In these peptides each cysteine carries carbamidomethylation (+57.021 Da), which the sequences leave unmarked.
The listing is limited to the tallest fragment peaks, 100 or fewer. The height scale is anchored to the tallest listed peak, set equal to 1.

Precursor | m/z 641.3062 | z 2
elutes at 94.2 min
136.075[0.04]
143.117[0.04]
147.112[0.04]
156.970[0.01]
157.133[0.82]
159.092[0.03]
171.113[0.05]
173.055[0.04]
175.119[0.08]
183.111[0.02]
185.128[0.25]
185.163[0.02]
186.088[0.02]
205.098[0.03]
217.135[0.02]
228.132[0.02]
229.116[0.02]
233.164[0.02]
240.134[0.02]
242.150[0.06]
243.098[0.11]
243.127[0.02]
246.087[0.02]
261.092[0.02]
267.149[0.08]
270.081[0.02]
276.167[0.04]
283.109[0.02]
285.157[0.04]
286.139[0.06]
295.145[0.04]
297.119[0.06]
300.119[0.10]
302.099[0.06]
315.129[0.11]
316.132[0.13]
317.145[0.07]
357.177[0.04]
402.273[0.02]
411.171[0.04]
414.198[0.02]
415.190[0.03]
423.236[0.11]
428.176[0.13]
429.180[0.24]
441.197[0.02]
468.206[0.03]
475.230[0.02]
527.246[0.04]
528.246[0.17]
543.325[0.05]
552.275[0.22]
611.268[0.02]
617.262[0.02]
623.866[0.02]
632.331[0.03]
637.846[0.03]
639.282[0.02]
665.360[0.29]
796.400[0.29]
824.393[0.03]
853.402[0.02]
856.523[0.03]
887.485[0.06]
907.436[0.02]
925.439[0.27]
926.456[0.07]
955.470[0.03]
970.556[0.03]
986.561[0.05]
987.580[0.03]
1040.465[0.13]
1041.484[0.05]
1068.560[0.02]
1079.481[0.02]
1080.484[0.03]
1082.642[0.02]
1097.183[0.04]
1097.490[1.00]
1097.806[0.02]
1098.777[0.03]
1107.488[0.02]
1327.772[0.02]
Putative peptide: ALGDEMLEFTR 0.99
PTMs: none
Elemental formula: C55H88N14O19S
Monoisotopic mass: 1280.6071 Da
Error: -7.2 ppm
Intensity explained: 61%
Cleavages seen: 9 of 10
Source protein: HIRA-interacting protein 3 (Hirip3, G3I4I2)
Location: 2-12
Taxon: Cricetulus griseus
Precursor neutral mass: 1280.598 Da
Labelled peaks: y9+ (1097.490) | a2+ (157.133) | y6+ (796.400) | y5+ (665.360) | y7+ (925.439) | b2+ (185.128) | y4+ (552.275) | y8+ (1040.465) | y3+ (423.236) | y1+ (175.119) | int(LGD) (286.139) | int(GDE) (302.099) | b3+ (242.150) | int(LG) (171.113) | y2+ (276.167) | b4+ (357.177) | int(LG-CO) (143.117) | int(GD) (173.055) | y9-NH3+ (1080.484) | b5-H2O+ (468.206) | y9-H2O+ (1079.481) | y7-H2O+ (907.436) | b6+ (617.262) | b10+ (1107.488) | int(EM) (261.092)

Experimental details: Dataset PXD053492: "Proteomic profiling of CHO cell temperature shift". Organism(s): Cricetulus griseus. Recorded for this sample: strain: CHO-K1 (monoclonal antibody producing); material: cells; medium: SFM-II; treatment: 37 °C (no shift). Proteins were digested with trypsin. Instrument: Orbitrap Eclipse, HCD.